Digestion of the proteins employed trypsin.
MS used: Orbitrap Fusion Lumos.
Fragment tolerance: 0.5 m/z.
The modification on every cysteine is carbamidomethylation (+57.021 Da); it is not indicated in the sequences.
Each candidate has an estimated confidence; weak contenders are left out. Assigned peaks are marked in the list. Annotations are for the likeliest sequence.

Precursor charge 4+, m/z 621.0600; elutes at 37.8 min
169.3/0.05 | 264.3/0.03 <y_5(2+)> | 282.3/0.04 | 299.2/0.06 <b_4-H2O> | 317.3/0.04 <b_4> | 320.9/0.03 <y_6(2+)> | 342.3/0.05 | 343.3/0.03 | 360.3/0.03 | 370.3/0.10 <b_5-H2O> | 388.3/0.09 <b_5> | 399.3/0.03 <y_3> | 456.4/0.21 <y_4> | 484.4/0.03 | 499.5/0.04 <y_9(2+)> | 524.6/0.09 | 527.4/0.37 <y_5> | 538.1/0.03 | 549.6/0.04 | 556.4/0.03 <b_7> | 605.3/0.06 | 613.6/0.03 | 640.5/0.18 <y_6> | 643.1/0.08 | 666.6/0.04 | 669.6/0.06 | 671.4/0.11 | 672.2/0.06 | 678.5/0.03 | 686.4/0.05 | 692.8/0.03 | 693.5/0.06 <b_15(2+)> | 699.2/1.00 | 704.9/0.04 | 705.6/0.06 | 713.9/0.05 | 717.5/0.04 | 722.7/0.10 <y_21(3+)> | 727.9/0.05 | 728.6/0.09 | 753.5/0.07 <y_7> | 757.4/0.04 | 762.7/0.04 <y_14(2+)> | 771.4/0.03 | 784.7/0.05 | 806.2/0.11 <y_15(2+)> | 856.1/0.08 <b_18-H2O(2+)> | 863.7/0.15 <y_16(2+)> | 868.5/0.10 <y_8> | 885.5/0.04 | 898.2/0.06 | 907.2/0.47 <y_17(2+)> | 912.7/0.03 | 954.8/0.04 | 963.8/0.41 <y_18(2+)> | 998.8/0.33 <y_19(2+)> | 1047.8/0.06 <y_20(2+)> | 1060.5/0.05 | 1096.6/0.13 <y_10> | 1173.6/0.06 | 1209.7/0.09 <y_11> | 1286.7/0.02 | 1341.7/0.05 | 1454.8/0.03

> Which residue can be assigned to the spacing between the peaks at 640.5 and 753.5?
Gap: 113.0 | Match: leucine or isoleucine (L/I) | Residue mass: 113.1

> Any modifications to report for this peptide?
Nope.

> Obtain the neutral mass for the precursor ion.
2480.211 Da, the result of (m/z minus 1.00728) times 4.

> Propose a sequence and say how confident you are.
GGSDAPALSDSDAKLVEDLLAGSHR - very high